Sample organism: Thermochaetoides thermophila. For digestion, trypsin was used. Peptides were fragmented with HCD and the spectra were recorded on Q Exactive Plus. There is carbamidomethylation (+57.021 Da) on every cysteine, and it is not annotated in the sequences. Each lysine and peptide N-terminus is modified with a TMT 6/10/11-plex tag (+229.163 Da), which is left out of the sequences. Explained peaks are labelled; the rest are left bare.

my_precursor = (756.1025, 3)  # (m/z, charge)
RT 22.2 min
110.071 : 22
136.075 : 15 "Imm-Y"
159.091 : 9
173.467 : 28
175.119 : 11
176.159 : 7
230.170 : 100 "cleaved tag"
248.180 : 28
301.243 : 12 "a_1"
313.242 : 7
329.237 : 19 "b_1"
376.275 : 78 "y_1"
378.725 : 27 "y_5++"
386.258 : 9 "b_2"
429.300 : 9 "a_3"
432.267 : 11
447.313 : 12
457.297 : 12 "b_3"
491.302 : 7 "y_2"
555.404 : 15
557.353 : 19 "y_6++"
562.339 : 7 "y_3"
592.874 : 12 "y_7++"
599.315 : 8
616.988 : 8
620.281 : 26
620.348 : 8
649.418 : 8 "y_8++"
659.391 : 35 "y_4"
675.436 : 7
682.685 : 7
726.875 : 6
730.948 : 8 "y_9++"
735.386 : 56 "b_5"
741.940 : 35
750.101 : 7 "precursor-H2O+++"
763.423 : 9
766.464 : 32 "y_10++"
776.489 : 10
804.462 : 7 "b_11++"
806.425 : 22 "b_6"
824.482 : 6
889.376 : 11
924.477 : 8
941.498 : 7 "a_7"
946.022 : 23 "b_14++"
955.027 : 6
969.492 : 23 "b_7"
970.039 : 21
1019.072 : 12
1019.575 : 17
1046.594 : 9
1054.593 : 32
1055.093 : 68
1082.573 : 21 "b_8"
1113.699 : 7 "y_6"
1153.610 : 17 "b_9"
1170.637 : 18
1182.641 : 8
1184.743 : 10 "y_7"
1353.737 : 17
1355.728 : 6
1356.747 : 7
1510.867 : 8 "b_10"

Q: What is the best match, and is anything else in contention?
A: VGAYDAYLAKPPADK
Confidence: near certain

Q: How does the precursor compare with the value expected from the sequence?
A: The calculated m/z equals 756.1065; accordingly, the error equals -5.3 ppm.

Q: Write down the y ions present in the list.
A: y1, y2, y3, y4, y5, y6, y7, y8, y9 and y10.